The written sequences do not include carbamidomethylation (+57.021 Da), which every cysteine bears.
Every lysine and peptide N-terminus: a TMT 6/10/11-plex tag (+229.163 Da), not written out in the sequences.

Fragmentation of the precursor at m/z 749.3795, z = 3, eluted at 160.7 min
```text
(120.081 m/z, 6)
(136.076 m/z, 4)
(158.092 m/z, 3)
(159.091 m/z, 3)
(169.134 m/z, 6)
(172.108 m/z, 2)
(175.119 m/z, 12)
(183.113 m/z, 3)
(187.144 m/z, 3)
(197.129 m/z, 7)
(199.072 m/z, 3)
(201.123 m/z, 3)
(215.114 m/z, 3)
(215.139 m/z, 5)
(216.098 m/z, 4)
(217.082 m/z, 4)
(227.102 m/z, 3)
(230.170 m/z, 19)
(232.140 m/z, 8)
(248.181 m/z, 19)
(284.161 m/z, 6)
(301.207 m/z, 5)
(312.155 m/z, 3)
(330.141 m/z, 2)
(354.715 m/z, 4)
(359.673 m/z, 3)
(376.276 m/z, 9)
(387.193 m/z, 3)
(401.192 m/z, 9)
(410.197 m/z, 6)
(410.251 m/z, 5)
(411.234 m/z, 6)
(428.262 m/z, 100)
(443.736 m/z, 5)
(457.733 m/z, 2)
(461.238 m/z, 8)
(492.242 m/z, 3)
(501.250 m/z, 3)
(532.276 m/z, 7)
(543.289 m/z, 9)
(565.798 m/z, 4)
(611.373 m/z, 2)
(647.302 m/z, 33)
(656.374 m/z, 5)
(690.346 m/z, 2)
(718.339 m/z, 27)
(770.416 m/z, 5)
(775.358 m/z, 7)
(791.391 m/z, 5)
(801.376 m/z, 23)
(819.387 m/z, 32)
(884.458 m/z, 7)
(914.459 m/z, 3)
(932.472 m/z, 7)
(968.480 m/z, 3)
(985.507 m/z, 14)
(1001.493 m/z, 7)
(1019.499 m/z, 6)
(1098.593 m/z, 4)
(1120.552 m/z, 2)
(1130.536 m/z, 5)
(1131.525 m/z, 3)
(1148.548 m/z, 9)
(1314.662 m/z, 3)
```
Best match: ACADATLSQ(+0.98)ITNNIDPVGR
Reliability: high, 99%
Modifications: deamidation on Q9 | Theoretical neutral mass: 2245.1212 Da | Error: -2.0 ppm | Bond coverage: 17 of 18 | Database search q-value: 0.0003
Fragment matches:
mz,ion
175.119,y1+
232.140,y2+
428.262,y4+
543.289,y5+
656.374,y6+
770.416,y7+
884.458,y8+
985.507,y9+
1098.593,y10+
1314.662,y12+
301.207,b1+
461.238,b2+
532.276,b3+
647.302,b4+
718.339,b5+
819.387,b6+
932.472,b7+
1019.499,b8+
1148.548,b9+
158.092,y1-NH3+
215.114,y2-NH3+
410.251,y4-H2O+
411.234,y4-NH3+
968.480,y9-NH3+
801.376,b6-H2O+
914.459,b7-H2O+
1001.493,b8-H2O+
1130.536,b9-H2O+
1131.525,b9-NH3+
690.346,a5+
791.391,a6+
1120.552,a9+
169.134,internal PV-CO
183.113,internal LS-H2O
187.144,internal TL-CO
197.129,internal PV
199.072,internal SQ(+0.98)-H2O
201.123,internal LS
215.139,internal TL
216.098,internal TN
217.082,internal SQ(+0.98)
312.155,internal DPV
330.141,internal TNN
230.170,cleaved tag

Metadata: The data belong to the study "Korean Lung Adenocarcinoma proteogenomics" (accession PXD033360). Species: Homo sapiens. Conditions of this sample: material: lung tissue; clinical group: never-smoker lung adenocarcinoma without EGFR or ALK alteration; extract: tryptic peptides, high-pH reversed-phase fraction, global proteome; fraction: 4. Digestion was done with trypsin. Instrument: Q Exactive (fragmentation by HCD).